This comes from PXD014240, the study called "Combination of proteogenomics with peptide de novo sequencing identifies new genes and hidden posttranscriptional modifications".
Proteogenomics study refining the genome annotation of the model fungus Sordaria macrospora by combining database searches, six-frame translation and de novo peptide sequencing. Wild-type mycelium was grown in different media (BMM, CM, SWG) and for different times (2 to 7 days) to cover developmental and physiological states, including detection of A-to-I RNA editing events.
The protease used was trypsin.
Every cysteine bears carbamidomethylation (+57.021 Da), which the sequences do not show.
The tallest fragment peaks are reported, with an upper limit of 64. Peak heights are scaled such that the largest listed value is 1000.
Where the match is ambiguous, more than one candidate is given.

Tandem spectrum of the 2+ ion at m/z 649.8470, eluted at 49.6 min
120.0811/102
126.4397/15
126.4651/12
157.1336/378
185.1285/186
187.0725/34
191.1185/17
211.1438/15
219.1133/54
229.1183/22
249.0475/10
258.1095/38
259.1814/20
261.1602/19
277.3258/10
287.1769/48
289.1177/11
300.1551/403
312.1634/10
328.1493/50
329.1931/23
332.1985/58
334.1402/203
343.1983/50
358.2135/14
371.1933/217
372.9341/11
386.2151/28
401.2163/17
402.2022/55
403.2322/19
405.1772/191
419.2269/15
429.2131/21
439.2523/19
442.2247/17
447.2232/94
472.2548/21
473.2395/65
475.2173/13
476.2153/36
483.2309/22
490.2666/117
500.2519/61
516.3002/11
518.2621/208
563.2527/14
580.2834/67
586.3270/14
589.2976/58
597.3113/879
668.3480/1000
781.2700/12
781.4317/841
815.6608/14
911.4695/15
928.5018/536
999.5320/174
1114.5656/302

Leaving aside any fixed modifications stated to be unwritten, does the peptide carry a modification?
No, none.

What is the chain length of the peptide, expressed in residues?
13 amino acid residues.

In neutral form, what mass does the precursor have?
That works out to 1297.679 Da: (m/z − 1.00728) × 2.

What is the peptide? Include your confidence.
AIDAFIAPNGPGR
Chance of being right: 0.99
Competing matches: none in contention

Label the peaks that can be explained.
120.0811 -> F immonium | 157.1336 -> a2 | 185.1285 -> b2 | 187.0725 -> int(DA) | 191.1185 -> int(AF-CO) | 219.1133 -> int(AF) | 229.1183 -> int(ID) | 261.1602 -> int(FI) | 300.1551 -> b3 | 312.1634 -> y3-NH3 | 329.1931 -> y3 | 332.1985 -> int(AFI) | 334.1402 -> int(DAF) | 343.1983 -> a4 | 371.1933 -> b4 | 386.2151 -> y4 | 403.2322 -> int(AFIA) | 447.2232 -> int(IDAF) | 483.2309 -> y5-NH3 | 490.2666 -> a5 | 518.2621 -> b5 | 580.2834 -> y6-NH3 | 597.3113 -> y6 | 668.3480 -> y7 | 781.4317 -> y8 | 911.4695 -> y9-NH3 | 928.5018 -> y9 | 999.5320 -> y10 | 1114.5656 -> y11

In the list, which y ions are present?
y3, y4, y6, y7, y8, y9, y10 and y11.

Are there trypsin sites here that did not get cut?
No site was missed.